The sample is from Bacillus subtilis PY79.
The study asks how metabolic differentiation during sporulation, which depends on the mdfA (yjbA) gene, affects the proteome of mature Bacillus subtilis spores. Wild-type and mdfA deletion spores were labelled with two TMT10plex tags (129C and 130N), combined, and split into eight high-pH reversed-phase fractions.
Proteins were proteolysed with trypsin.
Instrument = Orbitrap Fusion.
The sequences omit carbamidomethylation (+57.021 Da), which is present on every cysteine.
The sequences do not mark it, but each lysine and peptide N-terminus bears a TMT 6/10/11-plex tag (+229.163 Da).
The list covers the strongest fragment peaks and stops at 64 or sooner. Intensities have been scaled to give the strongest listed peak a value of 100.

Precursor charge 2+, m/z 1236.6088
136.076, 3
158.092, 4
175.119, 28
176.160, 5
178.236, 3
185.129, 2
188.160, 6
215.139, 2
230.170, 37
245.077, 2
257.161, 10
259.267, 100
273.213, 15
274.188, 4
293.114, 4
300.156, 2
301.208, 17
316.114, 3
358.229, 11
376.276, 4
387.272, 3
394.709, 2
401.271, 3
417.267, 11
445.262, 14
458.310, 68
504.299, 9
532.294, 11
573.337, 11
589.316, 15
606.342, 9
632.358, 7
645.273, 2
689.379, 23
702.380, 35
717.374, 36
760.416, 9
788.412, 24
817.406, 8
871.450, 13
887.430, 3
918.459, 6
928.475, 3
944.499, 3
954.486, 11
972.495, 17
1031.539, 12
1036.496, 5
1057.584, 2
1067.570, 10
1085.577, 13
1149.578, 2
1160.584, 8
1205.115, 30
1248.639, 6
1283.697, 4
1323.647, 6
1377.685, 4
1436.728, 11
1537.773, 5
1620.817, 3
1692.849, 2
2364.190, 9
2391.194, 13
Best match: AGSSGQAM(ox)TIYELTDEDALVR (firm)
Molecular formula: C101[13C]4H171N26[15N]O39S; Monoisotopic mass: 2471.2053 Da; Share of listed intensity explained: 70%; Backbone bonds with an ion: 20 of 20; Taxon: Bacillus subtilis; Observed mass: 2471.203 Da
Labelled peaks:
458.310 → y4
230.170 → cleaved tag
717.374 → b6
702.380 → y6
175.119 → y1
788.412 → b7
689.379 → a6
301.208 → b1
972.495 → b9-CH4SO
589.316 → b5
273.213 → a1
445.262 → b3
1085.577 → b10-CH4SO
871.450 → b8-CH4SO
1031.539 → y9
358.229 → b2
417.267 → a3
1436.728 → y12
532.294 → b4
573.337 → y5
257.161 → y2-NH3
504.299 → a4
760.416 → a7
1160.584 → y10
817.406 → y7
918.459 → y8
1248.639 → b11-CH4SO
1323.647 → y11
1537.773 → y13
1036.496 → b9
1377.685 → b12-CH4SO
274.188 → y2
158.092 → y1-NH3
293.114 → int YE
387.272 → y3
1620.817 → y14-CH4SO
136.076 → Y immonium
316.114 → int EDA
1149.578 → b10
300.156 → int DAL
245.077 → int DE
185.129 → int AL
215.139 → int TI